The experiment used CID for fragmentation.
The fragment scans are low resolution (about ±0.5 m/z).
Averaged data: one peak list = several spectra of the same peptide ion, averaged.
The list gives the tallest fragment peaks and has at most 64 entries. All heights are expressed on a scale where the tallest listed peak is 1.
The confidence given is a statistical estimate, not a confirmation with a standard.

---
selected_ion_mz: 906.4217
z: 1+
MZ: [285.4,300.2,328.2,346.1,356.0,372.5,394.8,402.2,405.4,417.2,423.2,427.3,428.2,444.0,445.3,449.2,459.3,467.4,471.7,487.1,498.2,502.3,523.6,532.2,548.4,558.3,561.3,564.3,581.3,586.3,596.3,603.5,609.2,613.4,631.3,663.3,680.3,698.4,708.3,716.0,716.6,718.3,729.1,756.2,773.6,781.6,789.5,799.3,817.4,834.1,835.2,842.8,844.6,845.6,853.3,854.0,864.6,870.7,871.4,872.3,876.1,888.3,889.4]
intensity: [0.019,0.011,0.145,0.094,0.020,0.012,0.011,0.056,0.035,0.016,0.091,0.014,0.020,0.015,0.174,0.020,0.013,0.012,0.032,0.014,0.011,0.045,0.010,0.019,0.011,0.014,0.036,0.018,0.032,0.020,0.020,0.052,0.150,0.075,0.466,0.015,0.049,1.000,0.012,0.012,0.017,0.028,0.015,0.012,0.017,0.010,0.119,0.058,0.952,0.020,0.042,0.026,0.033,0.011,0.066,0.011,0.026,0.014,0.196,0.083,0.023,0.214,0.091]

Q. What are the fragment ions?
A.
b3	346.1
b4	445.3
y5	561.3
b6	631.3
y6	698.4
a7	789.5
b7	817.4

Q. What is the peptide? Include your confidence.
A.
#1 AHHVGEWA | 99%

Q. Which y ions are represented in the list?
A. y5 and y6.